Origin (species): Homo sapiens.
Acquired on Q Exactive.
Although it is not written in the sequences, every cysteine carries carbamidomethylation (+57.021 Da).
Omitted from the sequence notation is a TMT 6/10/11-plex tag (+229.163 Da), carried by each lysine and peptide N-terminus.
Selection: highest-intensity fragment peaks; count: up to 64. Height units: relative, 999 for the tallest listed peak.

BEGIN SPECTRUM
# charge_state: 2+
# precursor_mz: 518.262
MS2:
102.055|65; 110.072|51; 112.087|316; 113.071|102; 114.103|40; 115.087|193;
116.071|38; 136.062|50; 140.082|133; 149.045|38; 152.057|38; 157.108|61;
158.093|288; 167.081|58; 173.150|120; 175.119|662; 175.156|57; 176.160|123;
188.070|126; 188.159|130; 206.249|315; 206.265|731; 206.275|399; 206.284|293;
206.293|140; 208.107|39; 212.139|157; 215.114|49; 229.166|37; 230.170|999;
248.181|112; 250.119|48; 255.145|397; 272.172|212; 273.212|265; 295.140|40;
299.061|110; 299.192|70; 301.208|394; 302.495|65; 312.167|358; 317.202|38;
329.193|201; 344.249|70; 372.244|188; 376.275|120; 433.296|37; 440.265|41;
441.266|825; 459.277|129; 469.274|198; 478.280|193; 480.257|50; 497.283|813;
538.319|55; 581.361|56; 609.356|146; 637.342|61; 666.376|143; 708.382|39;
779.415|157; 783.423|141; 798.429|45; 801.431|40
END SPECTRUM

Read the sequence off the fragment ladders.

Precursor record: m/z 518.262 | charge 2+ | neutral mass 1034.509 Da.

y-ion series, C-terminus onward, starting at 19.018 (water plus a proton):
y1 175.119: +156.101 = R
y2 272.172: +97.053 = P
y3 329.193: +57.021 = G
y5 497.283: +168.090 = a gap that may be A + P (this step gives no order)
How far from the last y ion to MH+? 538.23 = a gap (residues unknown)

b ladder as read from the N-terminus, with a proton (1.007) as the base:
b1 301.208: +300.201 = A with the terminal +229.16
b2 372.244: +71.036 = A

From b 372.244, y 497.283 and the neutral mass: 167.00 = S(+79.97)

Together the steps give AAS[Phospho]<168.090>GPR, with each open stretch written as its mass.

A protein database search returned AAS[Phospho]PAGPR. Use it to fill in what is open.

168.090 = PA (calculated 168.090)
Total: 1034.511 Da calculated, 1034.509 Da from the precursor.

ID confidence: 99%
Peak annotations:
imm R-NH3: 112.087
y_1-H2O: 157.108
y_1-NH3: 158.093
y_1: 175.119
whole tag: 230.170
y_2-NH3: 255.145
y_2: 272.172
a_1: 273.212
b_1: 301.208
y_3-NH3: 312.167
y_3: 329.193
a_2: 344.249
b_2: 372.244
b_3-H3PO4: 441.266
p-H3PO4++: 469.274
y_5-NH3: 480.257
y_5: 497.283
b_4-H3PO4: 538.319
b_5-H3PO4: 609.356
y_7-H3PO4: 637.342
b_6-H3PO4: 666.376